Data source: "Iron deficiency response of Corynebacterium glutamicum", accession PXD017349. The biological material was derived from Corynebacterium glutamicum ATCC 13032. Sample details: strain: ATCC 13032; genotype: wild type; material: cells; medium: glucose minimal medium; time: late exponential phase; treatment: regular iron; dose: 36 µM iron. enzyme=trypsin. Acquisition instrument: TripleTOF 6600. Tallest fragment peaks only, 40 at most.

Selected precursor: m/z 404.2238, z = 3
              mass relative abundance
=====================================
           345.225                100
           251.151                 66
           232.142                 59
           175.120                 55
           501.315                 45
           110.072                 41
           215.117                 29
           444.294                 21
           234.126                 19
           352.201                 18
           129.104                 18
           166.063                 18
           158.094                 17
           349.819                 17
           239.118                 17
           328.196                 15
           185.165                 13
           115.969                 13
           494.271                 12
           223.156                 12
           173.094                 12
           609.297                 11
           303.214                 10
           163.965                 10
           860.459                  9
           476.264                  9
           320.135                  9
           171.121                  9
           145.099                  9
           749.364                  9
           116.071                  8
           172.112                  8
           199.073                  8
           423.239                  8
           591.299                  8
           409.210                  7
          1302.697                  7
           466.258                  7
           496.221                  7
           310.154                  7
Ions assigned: 175.120 [y1 +R], 232.142 [y2 +G], 345.225 [y3 +I], 444.294 [y4 +V], 501.315 [y5 +G], 251.151 [b2 +IH], 352.201 [b3 +T], 423.239 [b4 +A], 494.271 [b5 +A], 609.297 [b6 +D], 158.094 [y1-NH3], 215.117 [y2-NH3], 328.196 [y3-NH3], 476.264 [b5-H2O], 591.299 [b6-H2O], 749.364 [b8-H2O], 223.156 [a2], 145.099 [TA-CO internal], 173.094 [TA internal], 310.154 [HTA internal], 110.072 [imm. H]
Peptide: IHTAADTGVIGR
Estimated probability: 0.99
Modifications: none
Calculated monoisotopic mass: 1209.6466 Da
Explained intensity: 72%
Backbone bonds with an ion: 10 of 11
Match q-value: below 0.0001
Protein: Copper transporter (Cgl1416, Q8NQL8)
Location: 247-258
Species: Corynebacterium glutamicum
Order taken from the database: I1-H2